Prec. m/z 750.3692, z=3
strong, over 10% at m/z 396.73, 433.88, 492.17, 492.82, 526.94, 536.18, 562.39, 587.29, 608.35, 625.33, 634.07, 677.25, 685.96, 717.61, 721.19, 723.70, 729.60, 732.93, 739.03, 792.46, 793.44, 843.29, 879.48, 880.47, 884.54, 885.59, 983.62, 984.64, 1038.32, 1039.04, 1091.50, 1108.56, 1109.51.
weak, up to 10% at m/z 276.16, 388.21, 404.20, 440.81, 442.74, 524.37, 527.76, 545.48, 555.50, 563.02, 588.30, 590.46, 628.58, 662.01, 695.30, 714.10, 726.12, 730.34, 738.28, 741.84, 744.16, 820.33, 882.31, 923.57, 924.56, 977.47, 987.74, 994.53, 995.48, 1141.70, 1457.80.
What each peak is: 729.60 (b12++); 562.39 (b9-H2O++); 792.46 (y7); 983.62 (b7); 879.48 (y8); 1038.32 (b18++); 793.44 (y7 isotope); 1108.56 (y10); 884.54 (b6); 634.07 (y12++); 685.96 (b11++); 608.35 (y5); 880.47 (y8 isotope); 885.59 (b6 isotope); 587.29 (b3); 396.73 (y7++); 1109.51 (y10 isotope); 1091.50 (y10-NH3); 994.53 (y9); 923.57 (b16++); 977.47 (y9-NH3); 628.58 (b10++); 695.30 (y6); 1457.80 (b12); 588.30 (b3 isotope); 1141.70 (b9); 404.20 (y3); 987.74 (b17++)
Interpretation: [+229.1629]-ELDPSLVSANDSPSGM[+15.9949]QTR
Reliability: secure
Modifications: a TMT 6/10/11-plex tag on the N-terminus and oxidation on M16
Formula: C89[13C]4H154N25[15N]O36S
Mass error: +0.6 ppm
Explained intensity: 52%
Neutral mass: 2248.086 Da

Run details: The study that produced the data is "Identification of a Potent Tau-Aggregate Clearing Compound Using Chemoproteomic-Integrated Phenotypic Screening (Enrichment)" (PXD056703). The sample derives from Homo sapiens. Conditions of this sample: strain: SH-SY5Y; material: cell lysate; extract: streptavidin enrichment of probe-labelled proteins. Digested with trypsin. Instrument: Orbitrap Fusion Lumos; fragmentation: CID. Fragments were measured at unit resolution, so match them within 0.5 m/z.